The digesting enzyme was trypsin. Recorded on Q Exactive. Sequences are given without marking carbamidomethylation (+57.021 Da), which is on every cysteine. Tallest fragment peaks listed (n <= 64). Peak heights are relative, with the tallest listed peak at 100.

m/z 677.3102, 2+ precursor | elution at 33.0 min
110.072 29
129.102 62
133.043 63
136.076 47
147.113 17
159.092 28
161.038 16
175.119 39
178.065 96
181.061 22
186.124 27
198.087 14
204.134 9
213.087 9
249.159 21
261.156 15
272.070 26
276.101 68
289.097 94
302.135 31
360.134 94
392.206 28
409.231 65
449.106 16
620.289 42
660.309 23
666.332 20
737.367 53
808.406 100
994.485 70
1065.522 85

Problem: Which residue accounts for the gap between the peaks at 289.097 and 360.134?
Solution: The gap equals 71.037 and corresponds to alanine (A), which has a residue mass of 71.037.

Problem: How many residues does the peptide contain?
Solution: 11 residues long.

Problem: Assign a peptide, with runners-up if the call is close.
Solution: {"CQAWAAQEPHR": "very strong"}

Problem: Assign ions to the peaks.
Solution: y1 = 175.12, y3 = 409.23, y5 = 666.33, y6 = 737.37, y7 = 808.41, y8 = 994.49, y9 = 1065.52, b2 = 289.10, b3 = 360.13, y3-17 = 392.21, b2-17 = 272.07, a1 = 133.04, H immonium = 110.07, W immonium = 159.09

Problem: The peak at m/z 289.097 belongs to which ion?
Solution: The annotation at m/z 289.097 is b2, which stands for the first 2 residues (CQ), charge 1+.

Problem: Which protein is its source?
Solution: Plasminogen (PLG, P80010), residues 30 to 40.